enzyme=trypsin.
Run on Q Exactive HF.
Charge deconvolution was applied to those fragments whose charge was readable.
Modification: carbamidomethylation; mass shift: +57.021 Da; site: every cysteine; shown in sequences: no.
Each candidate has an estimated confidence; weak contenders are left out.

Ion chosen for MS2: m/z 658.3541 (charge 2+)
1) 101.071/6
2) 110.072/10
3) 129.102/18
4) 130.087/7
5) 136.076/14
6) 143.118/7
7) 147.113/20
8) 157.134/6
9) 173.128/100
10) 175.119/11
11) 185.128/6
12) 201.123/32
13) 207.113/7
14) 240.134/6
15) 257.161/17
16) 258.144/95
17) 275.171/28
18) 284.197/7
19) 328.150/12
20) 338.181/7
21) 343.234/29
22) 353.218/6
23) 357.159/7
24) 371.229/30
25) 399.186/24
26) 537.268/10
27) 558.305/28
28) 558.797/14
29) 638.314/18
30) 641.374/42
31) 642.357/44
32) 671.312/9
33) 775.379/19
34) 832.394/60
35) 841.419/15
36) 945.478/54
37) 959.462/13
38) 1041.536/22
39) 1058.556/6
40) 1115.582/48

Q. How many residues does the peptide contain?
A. 12 residues long.

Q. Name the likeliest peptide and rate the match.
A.
1. SIGLIGHTFDQK (secure, 99%)

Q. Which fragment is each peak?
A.
m/z 173.128: a2
m/z 258.144: b3
m/z 832.394: y7
m/z 945.478: y8
m/z 1115.582: y10
m/z 201.123: b2
m/z 371.229: b4
m/z 343.234: a4
m/z 275.171: y2
m/z 1041.536: b10
m/z 147.113: y1
m/z 775.379: y6
m/z 129.102: y1-H2O
m/z 638.314: y5
m/z 257.161: y2-H2O
m/z 537.268: y4
m/z 110.072: Imm-H
m/z 284.197: int. IGL
m/z 130.087: y1-NH3
m/z 1058.556: y9
m/z 240.134: b3-H2O
m/z 353.218: b4-H2O
m/z 101.071: Imm-Q